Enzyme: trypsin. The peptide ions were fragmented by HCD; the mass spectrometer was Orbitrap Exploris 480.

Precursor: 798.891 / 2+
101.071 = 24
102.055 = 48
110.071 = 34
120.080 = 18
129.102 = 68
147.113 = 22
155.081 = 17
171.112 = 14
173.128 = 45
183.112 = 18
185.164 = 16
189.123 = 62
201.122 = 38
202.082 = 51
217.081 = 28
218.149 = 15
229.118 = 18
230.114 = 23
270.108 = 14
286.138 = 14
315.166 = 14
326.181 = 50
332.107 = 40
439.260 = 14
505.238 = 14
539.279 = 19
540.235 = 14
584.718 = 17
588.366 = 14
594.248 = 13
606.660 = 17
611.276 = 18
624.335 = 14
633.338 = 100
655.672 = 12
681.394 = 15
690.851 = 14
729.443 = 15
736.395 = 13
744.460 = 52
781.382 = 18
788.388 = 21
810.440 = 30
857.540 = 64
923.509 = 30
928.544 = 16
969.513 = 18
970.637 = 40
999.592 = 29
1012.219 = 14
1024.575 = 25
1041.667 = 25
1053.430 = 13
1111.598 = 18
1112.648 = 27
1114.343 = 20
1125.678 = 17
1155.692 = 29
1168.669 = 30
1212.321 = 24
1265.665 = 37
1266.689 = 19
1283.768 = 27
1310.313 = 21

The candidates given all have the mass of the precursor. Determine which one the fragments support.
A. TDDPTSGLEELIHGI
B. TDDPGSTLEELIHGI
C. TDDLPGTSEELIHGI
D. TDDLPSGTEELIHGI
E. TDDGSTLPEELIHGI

It's B: TDDPGSTLEELIHGI. b and y ions that find a matching peak: 11 for A, 13 for B, 10 for C, 10 for D and 10 for E.

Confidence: 99%
Matched peaks:
189.123: y2
326.181: y3
439.260: y4
681.394: y6
810.440: y7
923.509: y8
1024.575: y9
1111.598: y10
1265.665: y12
633.338: y12²⁺
690.851: y13²⁺
217.081: b2
332.107: b3
171.112: y2-H2O
624.335: y12-H2O²⁺
270.108: internal-DPG
102.055: immonium E
110.071: immonium H
Likely interfering peptide: SNLGANAILGVSLAVAK (2+, m/z 799.47): y1 147.113, b2 202.082, y2 218.149, b3 315.166, y6 588.366, y8 744.460, y9 857.540, y11 1041.667, y14 1283.768